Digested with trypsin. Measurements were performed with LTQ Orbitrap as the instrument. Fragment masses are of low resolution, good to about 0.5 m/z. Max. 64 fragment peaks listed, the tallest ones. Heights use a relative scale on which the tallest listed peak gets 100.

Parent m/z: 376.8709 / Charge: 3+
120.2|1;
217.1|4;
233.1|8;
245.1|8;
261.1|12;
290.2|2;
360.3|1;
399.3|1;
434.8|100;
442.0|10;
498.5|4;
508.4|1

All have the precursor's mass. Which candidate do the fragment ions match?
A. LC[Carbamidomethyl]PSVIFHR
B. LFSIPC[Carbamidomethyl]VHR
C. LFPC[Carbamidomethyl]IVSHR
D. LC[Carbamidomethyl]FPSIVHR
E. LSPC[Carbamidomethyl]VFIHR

C, peptide LFPC[Carbamidomethyl]IVSHR. The b and y ions that match come to 1 for A, 3 for B, 5 for C, 1 for D and 1 for E.

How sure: firm
Annotation: imm. F = 120.2 | a2 = 233.1 | b2 = 261.1 | y7^3+ = 290.2 | y3 = 399.3 | y7^2+ = 434.8 | y4 = 498.5